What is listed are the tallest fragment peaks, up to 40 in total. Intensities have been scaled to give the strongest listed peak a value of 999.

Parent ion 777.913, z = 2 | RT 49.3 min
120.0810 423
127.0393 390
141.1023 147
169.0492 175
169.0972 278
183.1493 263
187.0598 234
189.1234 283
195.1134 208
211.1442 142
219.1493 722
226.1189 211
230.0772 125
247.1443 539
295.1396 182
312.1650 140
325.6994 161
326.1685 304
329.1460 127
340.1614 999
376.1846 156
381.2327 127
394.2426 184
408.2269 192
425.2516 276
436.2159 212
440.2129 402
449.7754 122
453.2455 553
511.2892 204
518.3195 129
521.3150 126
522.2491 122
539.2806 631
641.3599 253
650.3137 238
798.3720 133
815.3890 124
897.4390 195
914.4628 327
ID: FVEPIDNVPAGNILG (moderate, 80%)
Peak identities: 120.0810: F immonium, 189.1234: y(2), 219.1493: a(2), 226.1189: int. PAG, 247.1443: b(2), 326.1685: int. VEP, 329.1460: int. DNV, 340.1614: int. PAGN, 376.1846: b(3), 440.2129: int. PIDN, 453.2455: int. PAGNI, 539.2806: int. PIDNV, 641.3599: y(7), 798.3720: b(7)-NH3, 815.3890: b(7), 897.4390: b(8)-NH3, 914.4628: b(8)

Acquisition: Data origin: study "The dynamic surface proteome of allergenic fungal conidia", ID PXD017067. The study profiles surface-exposed and secreted proteins of allergenic fungal conidia by trypsin shaving, comparing the Aspergillus fumigatus surface proteome across growth temperatures and germination stages, and extends the comparison to Alternaria alternata, Penicillium rubens and Cladosporium herbarum. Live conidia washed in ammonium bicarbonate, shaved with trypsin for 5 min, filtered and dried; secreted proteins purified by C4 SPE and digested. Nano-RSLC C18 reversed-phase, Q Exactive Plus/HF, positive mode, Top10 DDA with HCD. The sample: organism: Alternaria alternata; material: resting conidia. Digest: trypsin.